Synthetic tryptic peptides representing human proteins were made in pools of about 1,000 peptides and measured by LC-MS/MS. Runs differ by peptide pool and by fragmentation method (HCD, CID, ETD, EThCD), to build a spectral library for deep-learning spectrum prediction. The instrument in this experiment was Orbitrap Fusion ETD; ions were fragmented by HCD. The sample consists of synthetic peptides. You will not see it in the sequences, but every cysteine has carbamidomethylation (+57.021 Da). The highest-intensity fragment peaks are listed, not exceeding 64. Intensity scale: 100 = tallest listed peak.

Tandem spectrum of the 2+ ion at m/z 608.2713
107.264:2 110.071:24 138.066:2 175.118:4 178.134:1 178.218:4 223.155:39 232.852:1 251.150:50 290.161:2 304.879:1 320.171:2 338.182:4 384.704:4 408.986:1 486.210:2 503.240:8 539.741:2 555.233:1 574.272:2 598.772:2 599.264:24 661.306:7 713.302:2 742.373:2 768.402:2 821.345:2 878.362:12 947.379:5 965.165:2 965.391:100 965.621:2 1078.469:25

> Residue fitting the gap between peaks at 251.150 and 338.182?
The gap comes to 87.032. The residue that fits is serine (S), residue mass 87.032.

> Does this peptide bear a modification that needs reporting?
None.

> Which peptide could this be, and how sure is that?
  HLSGCSAPACR - very strong

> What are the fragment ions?
175.118 (y1 +R), 503.240 (y4 +PAC), 574.272 (y5 +A), 661.306 (y6 +S), 821.345 (y7 +C), 878.362 (y8 +G), 965.391 (y9 +S), 1078.469 (y10 +L), 539.741 (y10²⁺), 251.150 (b2 +HL), 338.182 (b3 +S), 555.233 (b5 +GC), 713.302 (b7 +SA), 486.210 (y4-NH3), 947.379 (y9-H2O), 320.171 (b3-H2O), 223.155 (a2), 599.264 (prec-H2O²⁺), 110.071 (immonium H)

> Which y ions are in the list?
y1, y4, y5, y6, y7, y8, y9 and y10.